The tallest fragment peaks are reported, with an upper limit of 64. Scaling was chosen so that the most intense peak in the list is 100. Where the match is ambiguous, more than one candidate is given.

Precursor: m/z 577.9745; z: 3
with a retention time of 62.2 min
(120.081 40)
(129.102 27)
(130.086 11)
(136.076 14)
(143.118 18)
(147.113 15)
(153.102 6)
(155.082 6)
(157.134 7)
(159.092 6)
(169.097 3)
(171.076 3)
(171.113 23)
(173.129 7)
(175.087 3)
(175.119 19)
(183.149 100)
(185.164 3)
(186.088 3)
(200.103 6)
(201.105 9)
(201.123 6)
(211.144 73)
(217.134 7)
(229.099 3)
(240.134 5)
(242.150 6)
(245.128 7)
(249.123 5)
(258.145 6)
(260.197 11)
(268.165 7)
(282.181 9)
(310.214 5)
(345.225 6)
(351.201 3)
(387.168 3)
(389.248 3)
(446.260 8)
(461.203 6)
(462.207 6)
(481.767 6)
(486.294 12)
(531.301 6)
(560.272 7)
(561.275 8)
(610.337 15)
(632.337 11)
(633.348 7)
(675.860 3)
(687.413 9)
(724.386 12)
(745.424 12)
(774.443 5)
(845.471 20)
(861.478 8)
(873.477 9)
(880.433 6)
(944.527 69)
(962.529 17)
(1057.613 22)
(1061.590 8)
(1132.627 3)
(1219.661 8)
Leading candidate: VANPMSAVTSSVKDAVR
Probability correct: 99%
Mods: none
Error: +1.8 ppm
Explained intensity: 32%
Bond coverage: 12 of 16
From protein: fructose-bisphosphate aldolase (MXAN_3743, Q1D5Z8)
Organism: Myxococcus xanthus
Fragment annotation: 143.118 [a2]; 153.102 [b2-H2O]; 171.113 [b2]; 175.119 [y1]; 240.134 [int(SAV-H2O)]; 258.145 [int(SAV)]; 345.225 [y3]; 387.168 [int(PMSA)]; 481.767 [y9^2]; 531.301 [y10^2]; 610.337 [y12^2]; 675.860 [y13^2]; 687.413 [y6]; 724.386 [y14^2]; 774.443 [y7]; 861.478 [y8]; 944.527 [y9-H2O]; 962.529 [y9]; 1061.590 [y10]; 1132.627 [y11]; 1219.661 [y12]

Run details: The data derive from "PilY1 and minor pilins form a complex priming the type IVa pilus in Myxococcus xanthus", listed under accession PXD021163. Source organism: Myxococcus xanthus DK 1622. The sample: strain: DK1622 derivative. The sample was digested using trypsin. MS used: Q Exactive.